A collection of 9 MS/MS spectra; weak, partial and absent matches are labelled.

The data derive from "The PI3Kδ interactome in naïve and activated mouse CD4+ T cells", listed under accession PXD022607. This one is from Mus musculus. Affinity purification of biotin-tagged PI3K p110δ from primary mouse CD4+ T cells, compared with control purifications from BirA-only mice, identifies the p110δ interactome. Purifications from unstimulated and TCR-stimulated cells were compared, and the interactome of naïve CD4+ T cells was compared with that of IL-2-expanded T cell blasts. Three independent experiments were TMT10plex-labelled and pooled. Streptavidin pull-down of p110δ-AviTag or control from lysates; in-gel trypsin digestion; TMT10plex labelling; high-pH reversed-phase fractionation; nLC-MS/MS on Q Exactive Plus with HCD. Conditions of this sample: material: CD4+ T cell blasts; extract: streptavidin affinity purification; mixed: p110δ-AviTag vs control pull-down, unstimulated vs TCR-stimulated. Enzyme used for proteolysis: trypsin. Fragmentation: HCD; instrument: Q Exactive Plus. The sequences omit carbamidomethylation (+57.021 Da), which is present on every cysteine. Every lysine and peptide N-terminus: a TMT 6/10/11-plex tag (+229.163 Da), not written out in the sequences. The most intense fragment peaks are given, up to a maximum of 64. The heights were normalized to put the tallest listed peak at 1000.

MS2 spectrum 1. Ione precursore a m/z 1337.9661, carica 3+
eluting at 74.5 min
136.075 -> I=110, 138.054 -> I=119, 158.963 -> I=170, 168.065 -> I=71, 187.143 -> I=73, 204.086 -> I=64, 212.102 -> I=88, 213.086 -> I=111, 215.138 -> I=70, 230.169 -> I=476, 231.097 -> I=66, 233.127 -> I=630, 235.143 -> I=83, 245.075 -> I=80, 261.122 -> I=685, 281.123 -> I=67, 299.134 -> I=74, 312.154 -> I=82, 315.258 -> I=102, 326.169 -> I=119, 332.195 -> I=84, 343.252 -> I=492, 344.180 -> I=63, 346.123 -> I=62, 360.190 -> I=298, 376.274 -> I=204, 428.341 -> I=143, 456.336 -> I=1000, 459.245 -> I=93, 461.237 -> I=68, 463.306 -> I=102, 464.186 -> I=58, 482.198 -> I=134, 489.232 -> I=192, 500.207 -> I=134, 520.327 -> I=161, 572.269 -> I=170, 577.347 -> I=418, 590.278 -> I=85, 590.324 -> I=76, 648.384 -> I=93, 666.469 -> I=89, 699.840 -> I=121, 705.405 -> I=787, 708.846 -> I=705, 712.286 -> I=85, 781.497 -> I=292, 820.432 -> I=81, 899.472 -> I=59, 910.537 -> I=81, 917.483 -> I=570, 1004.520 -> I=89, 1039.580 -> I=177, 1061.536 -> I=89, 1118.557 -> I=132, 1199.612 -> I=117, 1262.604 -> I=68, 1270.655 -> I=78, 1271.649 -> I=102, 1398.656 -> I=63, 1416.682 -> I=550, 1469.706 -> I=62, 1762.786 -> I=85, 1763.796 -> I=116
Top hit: LIPLDEECAM(ox)DETPYVETLEPGGSGGSPDGAGGSK via the M+2 peak
Assignment confidence: 99%
Other contenders: n/a
Formula: C164[13C]8H271N39[15N]2O64S2
Monoisotopic mass: 4008.8862 Da
Cleavages seen: 22 of 34
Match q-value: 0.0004
Protein: Serine/threonine-protein phosphatase 1 regulatory subunit 10 (Ppp1r10, Q80W00)
Annotated peaks: y1 +K 376.274; y2 +S 463.306; y3 +G 520.327; y4 +G 577.347; y5 +A 648.384; y6 +G 705.405; y7 +D 820.432; y8 +P 917.483; y8^2+ 459.245; y9 +S 1004.520; y10 +G 1061.536; y11 +G 1118.557; y13 +GS 1262.604; y15 +PG 1416.682; y15^2+ 708.846; b1 +L 343.252; b2 +I 456.336; b4 +PL 666.469; b5 +D 781.497; b6 +E 910.537; b7 +E 1039.580; b8 +C 1199.612; b9 +A 1270.655; b13 1762.786; y8-H2O 899.472; y15-H2O^2+ 699.840; a1 315.258; a2 428.341; int(TL-CO) 187.143; int(PGG) 212.102; int(PD) 213.086; int(TL) 215.138; int(ET) 231.097; int(PY-CO) 233.127; int(DE) 245.075; int(PY) 261.122; int(PGGS) 299.134; int(PLD) 326.169; int(ETL) 344.180; int(DET) 346.123; int(PYV) 360.190; int(TPYV) 461.237; int(PYVE) 489.232; int(PYVET) 590.278; Y immonium 136.075; whole tag 230.169; b9 isotope 1271.649; b13 isotope 1763.796

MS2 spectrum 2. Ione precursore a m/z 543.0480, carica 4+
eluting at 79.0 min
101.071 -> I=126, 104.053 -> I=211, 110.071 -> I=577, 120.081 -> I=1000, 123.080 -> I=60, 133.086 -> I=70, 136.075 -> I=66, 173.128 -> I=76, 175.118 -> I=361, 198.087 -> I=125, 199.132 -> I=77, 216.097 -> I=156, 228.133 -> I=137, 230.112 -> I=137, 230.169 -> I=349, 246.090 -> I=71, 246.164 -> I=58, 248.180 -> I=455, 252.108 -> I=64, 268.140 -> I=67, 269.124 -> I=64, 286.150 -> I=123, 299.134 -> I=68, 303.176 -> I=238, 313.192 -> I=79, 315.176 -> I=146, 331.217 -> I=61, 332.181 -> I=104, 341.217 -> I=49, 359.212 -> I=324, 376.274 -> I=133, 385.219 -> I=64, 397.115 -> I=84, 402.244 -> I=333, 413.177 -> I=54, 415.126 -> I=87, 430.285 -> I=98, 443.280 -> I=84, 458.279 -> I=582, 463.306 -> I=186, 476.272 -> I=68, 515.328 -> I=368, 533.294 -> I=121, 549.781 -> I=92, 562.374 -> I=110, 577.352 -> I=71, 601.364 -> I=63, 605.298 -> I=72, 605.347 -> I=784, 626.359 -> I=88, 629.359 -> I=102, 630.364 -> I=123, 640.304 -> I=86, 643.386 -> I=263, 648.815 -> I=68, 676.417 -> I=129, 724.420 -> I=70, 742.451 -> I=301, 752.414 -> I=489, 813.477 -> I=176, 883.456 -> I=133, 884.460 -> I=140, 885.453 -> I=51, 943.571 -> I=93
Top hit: EVFFMNTQSIVQLVQR via the M+1 peak
Assignment confidence: 98%
Other contenders: n/a
Formula: C95[13C]4H159N24[15N]O27S
Monoisotopic mass: 2167.1663 Da
Cleavages seen: 11 of 15
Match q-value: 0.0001
Annotated peaks: y1 +R 175.118; y2 +Q 303.176; y3 +V 402.244; y4 +L 515.328; y5 +Q 643.386; y6 +V 742.451; b1 +E 359.212; b2 +V 458.279; b3 +F 605.347; b4 +F 752.414; b5 +M 883.456; y2-NH3 286.150; y3-NH3 385.219; y5-NH3 626.359; a1 331.217; a2 430.285; a3 577.352; a4 724.420; int(NT-H2O) 198.087; int(NT) 216.097; int(VQ) 228.133; int(TQ) 230.112; int(MN) 246.090; int(IVQ) 341.217; Q immonium 101.071; M immonium 104.053; F immonium 120.081; whole tag 230.169; b5 isotope 884.460

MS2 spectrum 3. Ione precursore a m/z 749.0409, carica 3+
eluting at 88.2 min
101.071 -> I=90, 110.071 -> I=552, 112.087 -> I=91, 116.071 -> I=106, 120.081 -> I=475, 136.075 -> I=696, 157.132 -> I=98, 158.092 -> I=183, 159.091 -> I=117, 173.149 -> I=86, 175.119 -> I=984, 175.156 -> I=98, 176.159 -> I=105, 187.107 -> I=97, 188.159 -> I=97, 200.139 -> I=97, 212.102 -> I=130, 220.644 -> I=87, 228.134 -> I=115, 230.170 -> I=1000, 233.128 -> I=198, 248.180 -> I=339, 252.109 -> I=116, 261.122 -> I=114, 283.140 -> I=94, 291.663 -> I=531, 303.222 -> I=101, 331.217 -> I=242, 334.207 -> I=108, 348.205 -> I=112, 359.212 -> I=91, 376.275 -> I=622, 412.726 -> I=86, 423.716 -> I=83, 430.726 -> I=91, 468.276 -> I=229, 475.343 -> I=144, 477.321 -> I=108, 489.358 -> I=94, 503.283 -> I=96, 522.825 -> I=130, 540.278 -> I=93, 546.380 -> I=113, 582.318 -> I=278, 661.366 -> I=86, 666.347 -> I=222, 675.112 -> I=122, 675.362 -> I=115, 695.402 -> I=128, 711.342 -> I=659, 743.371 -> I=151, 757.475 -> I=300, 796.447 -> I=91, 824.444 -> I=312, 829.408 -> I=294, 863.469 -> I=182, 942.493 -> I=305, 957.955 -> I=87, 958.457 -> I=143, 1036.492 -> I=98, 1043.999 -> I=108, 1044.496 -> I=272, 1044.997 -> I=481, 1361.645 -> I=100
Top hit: THNLEPYFESFINNLR and a sodium ion in place of a proton (+21.982 Da), position not fixed by the fragments
Assignment confidence: 40%
Other contenders: n/a
Annotated peaks: y1 +R 175.119; y7 863.469; y11^2+ 711.342; y15^2+ 957.955; b1 +T 331.217; b2 +H 468.276; b3 +N 582.318; b3^2+ 291.663; b4 +L 695.402; b4^2+ 348.205; b5 +E 824.444; b5^2+ 412.726; y1-NH3 158.092; a1 303.222; a5 796.447; precursor-NH3^3+ 743.371; int(NL-CO) 200.139; int(NL) 228.134; int(PY-CO) 233.128; int(HN) 252.109; int(PY) 261.122; H immonium 110.071; R-NH3 immonium 112.087; F immonium 120.081; Y immonium 136.075; whole tag 230.170; y15^2+ isotope 958.457

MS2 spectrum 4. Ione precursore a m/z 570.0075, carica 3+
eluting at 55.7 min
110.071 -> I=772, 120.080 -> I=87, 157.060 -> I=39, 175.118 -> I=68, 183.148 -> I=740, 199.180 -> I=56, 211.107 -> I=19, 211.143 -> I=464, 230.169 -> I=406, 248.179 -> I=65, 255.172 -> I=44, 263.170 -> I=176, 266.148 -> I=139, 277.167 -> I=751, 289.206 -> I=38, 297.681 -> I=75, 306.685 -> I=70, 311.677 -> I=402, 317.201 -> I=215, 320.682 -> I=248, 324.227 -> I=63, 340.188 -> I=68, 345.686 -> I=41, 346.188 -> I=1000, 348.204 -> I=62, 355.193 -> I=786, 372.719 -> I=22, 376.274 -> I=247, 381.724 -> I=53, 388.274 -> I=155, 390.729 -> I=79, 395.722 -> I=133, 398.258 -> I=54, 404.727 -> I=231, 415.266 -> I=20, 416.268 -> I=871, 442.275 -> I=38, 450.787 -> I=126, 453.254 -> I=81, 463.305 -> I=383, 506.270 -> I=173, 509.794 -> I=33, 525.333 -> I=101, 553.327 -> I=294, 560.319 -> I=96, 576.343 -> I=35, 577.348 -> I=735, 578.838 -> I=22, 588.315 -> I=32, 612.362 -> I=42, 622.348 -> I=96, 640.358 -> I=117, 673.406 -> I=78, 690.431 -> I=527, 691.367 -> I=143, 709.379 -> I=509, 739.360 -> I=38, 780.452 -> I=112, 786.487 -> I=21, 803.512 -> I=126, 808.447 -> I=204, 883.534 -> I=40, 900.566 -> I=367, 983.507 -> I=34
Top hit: SVHSS(-h2o)VPLLNSK
Assignment confidence: 85%
Other contenders: SVHS(-h2o)SVPLLNSK 5%
Same sequence; the site is what is uncertain.
Formula: C71[13C]8H132N18[15N]2O21
Monoisotopic mass: 1707.0085 Da
Cleavages seen: 11 of 11
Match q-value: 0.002
Protein: Acetyl-CoA carboxylase 1 (Acaca, Q5SWU9)
Annotated peaks, taking the likeliest candidate: y1 +K 376.274; y2 +S 463.305; y3 +N 577.348; y4 +L 690.431; y5 +L 803.512; y6 +P 900.566; y6^2+ 450.787; b1 +S 317.201; b2 +V 416.268; b3 +H 553.327; b3^2+ 277.167; b4 +S 640.358; b4^2+ 320.682; b5 +S(-h2o) 709.379; b5^2+ 355.193; b6 +V 808.447; b6^2+ 404.727; b7^2+ +P 453.254; b8^2+ +L 509.794; y3-NH3 560.319; y4-NH3 673.406; y5-NH3 786.487; y6-NH3 883.534; y6-NH3^2+ 442.275; b2-H2O 398.258; b4-H2O 622.348; b4-H2O^2+ 311.677; b5-H2O 691.367; b5-H2O^2+ 346.188; b6-H2O^2+ 395.722; a1 289.206; a2 388.274; a3 525.333; a4 612.362; a6 780.452; int(SS(-h2o)) 157.060; int(PL-CO) 183.148; int(PL) 211.143; int(S(-h2o)VP) 266.148; int(PLL) 324.227; H immonium 110.071; whole tag 230.169

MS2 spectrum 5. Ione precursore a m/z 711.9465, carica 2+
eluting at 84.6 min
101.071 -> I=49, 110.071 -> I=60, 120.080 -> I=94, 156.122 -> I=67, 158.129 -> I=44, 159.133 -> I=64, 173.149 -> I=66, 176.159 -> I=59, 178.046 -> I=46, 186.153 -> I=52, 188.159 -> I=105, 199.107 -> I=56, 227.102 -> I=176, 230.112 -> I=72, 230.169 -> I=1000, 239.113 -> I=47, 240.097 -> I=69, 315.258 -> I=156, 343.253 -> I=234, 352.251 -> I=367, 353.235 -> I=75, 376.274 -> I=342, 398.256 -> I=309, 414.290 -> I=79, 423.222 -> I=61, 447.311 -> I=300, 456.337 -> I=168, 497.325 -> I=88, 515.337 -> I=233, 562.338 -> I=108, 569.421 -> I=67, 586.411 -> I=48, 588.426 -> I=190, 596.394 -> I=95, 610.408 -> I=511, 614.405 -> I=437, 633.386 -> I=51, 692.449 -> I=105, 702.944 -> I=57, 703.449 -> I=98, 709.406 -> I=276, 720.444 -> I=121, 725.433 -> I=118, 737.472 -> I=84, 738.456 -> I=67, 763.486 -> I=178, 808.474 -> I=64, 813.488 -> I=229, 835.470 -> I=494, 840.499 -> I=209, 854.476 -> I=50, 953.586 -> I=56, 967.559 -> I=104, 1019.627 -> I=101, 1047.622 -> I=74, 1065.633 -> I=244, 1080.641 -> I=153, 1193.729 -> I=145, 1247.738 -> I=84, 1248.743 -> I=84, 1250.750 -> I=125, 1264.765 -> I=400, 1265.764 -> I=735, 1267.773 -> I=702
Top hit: LLLEDLVK with a sodium ion in place of a proton (+21.982 Da) (unlocalised)
Assignment confidence: 90%
Other contenders: n/a
Protein: Acetyl-CoA carboxylase 1 (Acaca, Q5SWU9)
Annotated peaks: y1 +K 376.274; y3 +LV 588.426; y4 +D 703.449; y5 +E(na) 854.476; y6 +L 967.559; y7 +L 1080.641; b1 +L 343.253; b2 +L 456.337; b3 +L 569.421; b4 +E(na) 720.444; b5 +D 835.470; b7 +LV 1047.622; a1 315.258; a4 692.449; a7 1019.627; precursor-H2O^2+ 702.944; whole tag 230.169

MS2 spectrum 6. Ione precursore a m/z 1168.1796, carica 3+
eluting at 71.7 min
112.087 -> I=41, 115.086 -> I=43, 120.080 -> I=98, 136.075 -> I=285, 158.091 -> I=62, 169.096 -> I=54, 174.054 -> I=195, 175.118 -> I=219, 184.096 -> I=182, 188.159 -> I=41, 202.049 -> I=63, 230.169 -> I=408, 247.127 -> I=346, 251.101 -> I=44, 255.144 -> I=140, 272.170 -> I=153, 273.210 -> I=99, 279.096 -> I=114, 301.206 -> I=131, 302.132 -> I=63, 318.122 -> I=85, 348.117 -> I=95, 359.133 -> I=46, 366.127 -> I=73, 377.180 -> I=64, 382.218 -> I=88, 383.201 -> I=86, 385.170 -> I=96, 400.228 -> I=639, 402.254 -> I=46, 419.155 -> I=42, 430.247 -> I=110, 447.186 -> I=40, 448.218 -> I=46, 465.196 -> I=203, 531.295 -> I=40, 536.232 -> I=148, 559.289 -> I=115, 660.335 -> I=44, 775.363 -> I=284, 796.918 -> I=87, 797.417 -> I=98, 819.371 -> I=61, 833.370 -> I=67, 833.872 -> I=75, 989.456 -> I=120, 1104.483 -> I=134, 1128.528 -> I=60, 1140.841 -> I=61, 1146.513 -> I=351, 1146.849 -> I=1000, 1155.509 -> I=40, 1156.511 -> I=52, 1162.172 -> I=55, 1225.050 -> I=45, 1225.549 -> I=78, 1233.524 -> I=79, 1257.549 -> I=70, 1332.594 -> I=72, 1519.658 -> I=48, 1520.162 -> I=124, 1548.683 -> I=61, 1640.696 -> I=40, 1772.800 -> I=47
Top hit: AEETDVDDEFERPTM(ox)SFESYLSYDQPR via the M+1 peak
Assignment confidence: 85%
Other contenders: n/a
Formula: C148[13C]4H222N35[15N]O57S
Monoisotopic mass: 3500.5405 Da
Cleavages seen: 13 of 26
Protein: Elongin-A (Eloa, Q8CB77)
Annotated peaks: y1 +R 175.118; y2 +P 272.170; y3 +Q 400.228; y9 1128.528; b1 +A 301.206; b2 +E 430.247; b3 +E 559.289; b4 +T 660.335; b5 +D 775.363; b7 +VD 989.456; b8 +D 1104.483; b9 +E 1233.524; b12^2+ +FER 833.370; y1-NH3 158.091; y2-NH3 255.144; y3-H2O 382.218; y3-NH3 383.201; y15-CH4SO 1772.800; a1 273.210; a2 402.254; a3 531.295; precursor-CH4SO^3+ 1146.513; precursor-NH3^3+ 1162.172; int(SYD-H2O) 348.117; int(SYD) 366.127; R-NH3 immonium 112.087; F immonium 120.080; Y immonium 136.075; whole tag 230.169; b12^2+ isotope 833.872; precursor-CH4SO^3+ isotope 1146.849

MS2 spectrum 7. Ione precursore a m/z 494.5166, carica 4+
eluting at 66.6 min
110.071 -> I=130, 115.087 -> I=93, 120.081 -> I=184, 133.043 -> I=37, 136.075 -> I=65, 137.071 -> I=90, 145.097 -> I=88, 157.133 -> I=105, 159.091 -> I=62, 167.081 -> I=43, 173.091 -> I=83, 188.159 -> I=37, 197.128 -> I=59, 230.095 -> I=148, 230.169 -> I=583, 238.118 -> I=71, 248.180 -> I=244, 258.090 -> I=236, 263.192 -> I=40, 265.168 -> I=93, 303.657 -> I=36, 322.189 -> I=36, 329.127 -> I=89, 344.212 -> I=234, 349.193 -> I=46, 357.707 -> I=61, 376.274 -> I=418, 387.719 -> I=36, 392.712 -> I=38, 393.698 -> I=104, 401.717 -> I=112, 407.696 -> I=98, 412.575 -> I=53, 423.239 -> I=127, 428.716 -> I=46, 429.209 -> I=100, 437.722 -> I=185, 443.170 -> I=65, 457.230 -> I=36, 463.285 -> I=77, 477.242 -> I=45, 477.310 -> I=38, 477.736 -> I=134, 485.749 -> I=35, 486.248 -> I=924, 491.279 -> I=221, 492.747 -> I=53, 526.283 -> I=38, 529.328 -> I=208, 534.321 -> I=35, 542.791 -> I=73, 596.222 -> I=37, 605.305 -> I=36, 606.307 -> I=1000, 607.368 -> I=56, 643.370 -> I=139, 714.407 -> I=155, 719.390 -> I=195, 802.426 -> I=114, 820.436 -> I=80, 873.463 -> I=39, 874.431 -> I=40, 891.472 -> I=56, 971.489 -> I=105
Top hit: NFDLTAIPCANH(ox)K
Assignment confidence: 90%
Other contenders: n/a
Formula: C81[13C]8H141N21[15N]2O25S
Monoisotopic mass: 1974.0399 Da
Cleavages seen: 12 of 12
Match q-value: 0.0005
Protein: Acetyl-CoA carboxylase 1 (Acaca, Q5SWU9)
Annotated peaks: y1 +K 376.274; y2 +H(ox) 529.328; y2^2+ 265.168; y3 +N 643.370; y3^2+ 322.189; y4 +A 714.407; y4^2+ 357.707; y5 +C 874.431; y5^2+ 437.722; y6 +P 971.489; y6^2+ 486.248; y7^2+ +I 542.791; b1 +N 344.212; b2 +F 491.279; b3 +D 606.307; b4 +L 719.390; b5 +T 820.436; b6 +A 891.472; y4-NH3^2+ 349.193; y5-NH3^2+ 429.209; y6-NH3^2+ 477.736; b5-H2O 802.426; b6-H2O 873.463; a2 463.285; int(TA-CO) 145.097; int(TA) 173.091; int(PC-CO) 230.095; int(PC) 258.090; int(PCA) 329.127; int(PCAN) 443.170; int(PCANH(ox)) 596.222; H immonium 110.071; F immonium 120.081; C(cam) immonium 133.043; whole tag 230.169

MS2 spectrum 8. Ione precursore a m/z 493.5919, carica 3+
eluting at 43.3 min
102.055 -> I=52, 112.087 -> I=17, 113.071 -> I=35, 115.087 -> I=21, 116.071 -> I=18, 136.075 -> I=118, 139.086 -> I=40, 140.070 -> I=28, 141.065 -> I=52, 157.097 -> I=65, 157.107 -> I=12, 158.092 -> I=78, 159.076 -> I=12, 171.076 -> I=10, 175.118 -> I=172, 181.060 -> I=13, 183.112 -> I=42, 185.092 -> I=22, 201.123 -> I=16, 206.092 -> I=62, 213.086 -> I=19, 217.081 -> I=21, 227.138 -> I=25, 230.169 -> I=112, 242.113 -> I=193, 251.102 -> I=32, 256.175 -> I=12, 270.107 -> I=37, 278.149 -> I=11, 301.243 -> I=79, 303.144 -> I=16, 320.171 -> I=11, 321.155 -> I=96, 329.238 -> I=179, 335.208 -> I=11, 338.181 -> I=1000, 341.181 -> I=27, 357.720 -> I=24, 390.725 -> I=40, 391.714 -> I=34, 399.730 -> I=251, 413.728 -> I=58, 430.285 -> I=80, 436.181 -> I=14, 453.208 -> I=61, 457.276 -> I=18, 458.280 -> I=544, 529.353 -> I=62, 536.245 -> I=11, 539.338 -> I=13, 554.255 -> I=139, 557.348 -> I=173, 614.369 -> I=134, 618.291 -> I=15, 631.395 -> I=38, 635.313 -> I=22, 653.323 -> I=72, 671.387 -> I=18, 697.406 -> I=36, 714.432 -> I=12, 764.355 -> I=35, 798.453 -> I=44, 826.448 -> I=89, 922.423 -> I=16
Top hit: VEVGT(-h2o)EVTDYR
Assignment confidence: 65%
Other contenders: VEVGTE(-h2o)VTDYR 25%
Same sequence; the site is what is uncertain.
Protein: Acetyl-CoA carboxylase 1 (Acaca, Q5SWU9)
Annotated peaks, taking the likeliest candidate: y1 +R 175.118; y2 +Y 338.181; y3 +D 453.208; y4 +T 554.255; y5 +V 653.323; y8 +GT(-h2o)E 922.423; b1 +V 329.238; b2 +E 458.280; b3 +V 557.348; b4 +G 614.369; b5 +T(-h2o) 697.406; b6 +E 826.448; y1-H2O 157.107; y1-NH3 158.092; y2-H2O 320.171; y2-NH3 321.155; y3-NH3 436.181; y4-H2O 536.245; y5-H2O 635.313; y6-H2O 764.355; b3-H2O 539.338; a1 301.243; a2 430.285; a3 529.353; a6 798.453; int(GT(-h2o)-CO) 113.071; int(GT(-h2o)) 141.065; int(VG) 157.097; int(VT-H2O) 183.112; int(T(-h2o)E-CO) 185.092; int(VT) 201.123; int(T(-h2o)E) 213.086; int(TD) 217.081; int(GT(-h2o)E) 270.107; E immonium 102.055; R-NH3 immonium 112.087; Y immonium 136.075; whole tag 230.169

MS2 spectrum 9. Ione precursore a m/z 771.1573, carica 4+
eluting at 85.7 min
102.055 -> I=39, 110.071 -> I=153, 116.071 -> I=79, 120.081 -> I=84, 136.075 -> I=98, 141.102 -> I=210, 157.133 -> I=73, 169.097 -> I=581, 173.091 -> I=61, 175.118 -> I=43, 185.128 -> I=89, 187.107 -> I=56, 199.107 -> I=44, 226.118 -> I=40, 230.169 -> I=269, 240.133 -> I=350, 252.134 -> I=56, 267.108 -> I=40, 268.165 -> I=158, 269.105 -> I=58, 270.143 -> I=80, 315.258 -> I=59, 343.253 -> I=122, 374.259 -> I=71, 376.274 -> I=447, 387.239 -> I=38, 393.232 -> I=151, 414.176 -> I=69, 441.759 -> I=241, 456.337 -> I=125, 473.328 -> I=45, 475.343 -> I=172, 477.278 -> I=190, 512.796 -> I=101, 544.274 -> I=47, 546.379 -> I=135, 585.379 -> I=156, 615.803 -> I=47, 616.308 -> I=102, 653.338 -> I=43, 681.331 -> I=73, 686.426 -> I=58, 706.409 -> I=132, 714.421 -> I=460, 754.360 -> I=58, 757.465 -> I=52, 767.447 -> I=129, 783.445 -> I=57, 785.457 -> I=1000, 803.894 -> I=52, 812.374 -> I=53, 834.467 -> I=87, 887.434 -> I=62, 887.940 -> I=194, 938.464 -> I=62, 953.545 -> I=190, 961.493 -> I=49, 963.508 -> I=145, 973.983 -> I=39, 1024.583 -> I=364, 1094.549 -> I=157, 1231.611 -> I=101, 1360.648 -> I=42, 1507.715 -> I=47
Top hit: IIEEAPAAIAT(-h2o)PAVFEHM(ox)EQCAVK
Assignment confidence: 70%
Other contenders: IIEEAPAAIATPAVFE(-h2o)HM(ox)EQCAVK 15%
Same sequence; the site is what is uncertain.
Protein: Acetyl-CoA carboxylase 1 (Acaca, Q5SWU9)
Annotated peaks, taking the likeliest candidate: y1 +K 376.274; y2 +V 475.343; y3 +A 546.379; y4 +C 706.409; y5 +Q 834.467; y6 +E 963.508; b1 +I 343.253; b2 +I 456.337; b3 +E 585.379; b4 +E 714.421; b5 +A 785.457; b7 +PA 953.545; b8 +A 1024.583; y13-NH3^2+ 887.434; b5-H2O 767.447; a1 315.258; a4 686.426; a5 757.465; int(AP-CO) 141.102; int(AI-CO) 157.133; int(AP) 169.097; int(AI) 185.128; int(APA) 240.133; int(AT(-h2o)P) 252.134; int(EH) 267.108; int(IAT(-h2o)) 268.165; int(FEH) 414.176; int(PAVFE) 544.274; int(PAVFEH) 681.331; E immonium 102.055; H immonium 110.071; F immonium 120.081; whole tag 230.169